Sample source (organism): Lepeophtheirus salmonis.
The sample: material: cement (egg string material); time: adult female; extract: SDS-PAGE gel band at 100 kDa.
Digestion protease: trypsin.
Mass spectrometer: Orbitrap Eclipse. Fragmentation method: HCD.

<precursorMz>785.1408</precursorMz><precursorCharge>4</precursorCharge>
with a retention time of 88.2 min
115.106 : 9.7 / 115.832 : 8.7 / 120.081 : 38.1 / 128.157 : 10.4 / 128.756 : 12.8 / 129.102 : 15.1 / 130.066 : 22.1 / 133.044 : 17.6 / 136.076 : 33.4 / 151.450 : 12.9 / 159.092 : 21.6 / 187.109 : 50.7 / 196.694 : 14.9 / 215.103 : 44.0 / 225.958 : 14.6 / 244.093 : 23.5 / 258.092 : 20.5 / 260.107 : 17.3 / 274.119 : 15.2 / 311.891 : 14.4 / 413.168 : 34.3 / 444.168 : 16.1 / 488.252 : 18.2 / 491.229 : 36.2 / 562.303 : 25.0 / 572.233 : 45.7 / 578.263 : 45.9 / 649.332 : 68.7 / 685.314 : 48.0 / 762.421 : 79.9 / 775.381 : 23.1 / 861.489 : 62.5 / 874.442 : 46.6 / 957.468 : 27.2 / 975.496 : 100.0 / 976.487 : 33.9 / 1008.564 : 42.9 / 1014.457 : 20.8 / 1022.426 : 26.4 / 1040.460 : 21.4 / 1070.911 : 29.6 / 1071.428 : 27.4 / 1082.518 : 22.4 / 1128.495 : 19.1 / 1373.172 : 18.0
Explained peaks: y4+ 562.303 | y5+ +S 649.332 | y6+ +L 762.421 | y7+ +V 861.489 | y8+ +F 1008.564 | b6+ 775.381 | b7+ +V 874.442 | b8+ +T 975.496 | b8++ 488.252 | y1-H2O+ 129.102 | b24-NH3++ 1373.172 | SV internal 187.109 | NE internal 244.093 | SW internal 274.119 | PEGE internal 413.168 | immonium F 120.081 | immonium W 159.092
Best hit: IQRDDFVTPEGEIESVNEAFVLSWQTK - highly likely
Elemental formula: C140H213N35O47
Precursor error: -0.4 ppm
Cleavages seen: 8 of 26
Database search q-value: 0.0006
Precursor neutral mass: 3136.534 Da